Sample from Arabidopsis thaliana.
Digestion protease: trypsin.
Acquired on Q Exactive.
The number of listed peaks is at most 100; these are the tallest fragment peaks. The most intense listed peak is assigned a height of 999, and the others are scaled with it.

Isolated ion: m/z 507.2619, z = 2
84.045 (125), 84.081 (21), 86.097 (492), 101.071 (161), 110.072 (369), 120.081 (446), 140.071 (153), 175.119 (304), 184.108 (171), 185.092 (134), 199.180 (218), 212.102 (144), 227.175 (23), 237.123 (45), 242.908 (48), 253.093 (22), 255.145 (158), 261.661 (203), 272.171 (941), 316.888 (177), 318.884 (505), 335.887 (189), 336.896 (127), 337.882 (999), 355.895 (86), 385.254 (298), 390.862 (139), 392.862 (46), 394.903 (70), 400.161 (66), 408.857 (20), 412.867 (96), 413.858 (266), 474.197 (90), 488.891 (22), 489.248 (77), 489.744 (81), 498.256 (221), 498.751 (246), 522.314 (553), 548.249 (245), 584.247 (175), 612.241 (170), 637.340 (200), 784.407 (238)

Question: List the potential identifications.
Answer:
- QTFDHIPR 99%

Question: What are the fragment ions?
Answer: [(272.171, "y2"), (522.314, "y4"), (86.097, "imm. L/I"), (120.081, "imm. F"), (110.072, "imm. H"), (175.119, "y1"), (385.254, "y3"), (498.751, "p-NH3++"), (784.407, "y6"), (498.256, "p-H2O++"), (261.661, "y4++"), (637.340, "y5"), (612.241, "b5-NH3"), (101.071, "a1"), (255.145, "y2-NH3"), (212.102, "b2-H2O"), (84.045, "imm. Q-NH3"), (474.197, "b4-H2O"), (400.161, "internal-FDH"), (253.093, "internal-DH")]